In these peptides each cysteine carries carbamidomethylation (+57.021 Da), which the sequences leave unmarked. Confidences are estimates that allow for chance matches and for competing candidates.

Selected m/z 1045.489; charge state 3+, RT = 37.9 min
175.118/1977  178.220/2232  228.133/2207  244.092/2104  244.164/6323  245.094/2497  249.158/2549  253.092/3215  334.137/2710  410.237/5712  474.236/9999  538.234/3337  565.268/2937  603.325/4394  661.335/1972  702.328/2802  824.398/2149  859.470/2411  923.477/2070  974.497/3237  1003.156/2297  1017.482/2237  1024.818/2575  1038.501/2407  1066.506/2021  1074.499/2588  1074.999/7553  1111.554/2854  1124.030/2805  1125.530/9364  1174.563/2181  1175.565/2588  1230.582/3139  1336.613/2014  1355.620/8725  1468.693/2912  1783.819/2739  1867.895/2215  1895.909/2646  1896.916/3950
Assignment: FDAIRPFYDTEINEALHDVVNHPM(ox)M(ox)K (confidence 0.90)
Modifications: oxidation on M24 and oxidation on M25
Calculated monoisotopic mass: 3133.4637 Da
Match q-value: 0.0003
Neutral mass: 3133.445 Da
Fragment annotation: {"474.236": "y_4-64", "1125.530": "b_9", "1355.620": "b_11", "603.325": "b_5", "1896.916": "b_16 13C", "538.234": "y_4", "1230.582": "b_21^2", "1468.693": "b_12", "1124.030": "b_19^2", "334.137": "b_3", "1895.909": "b_16", "1074.499": "b_18^2", "245.094": "b_2-18", "1038.501": "y_9-64", "824.398": "y_7-64", "923.477": "y_8-64"}

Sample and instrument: Sample organism: Flavobacterium johnsoniae UW101. The sample: strain: UW101; material: soluble fraction; extract: SDS-PAGE gel bands, trypsin digest. Digestion of the proteins employed trypsin. Analysis was carried out on Orbitrap Fusion Lumos.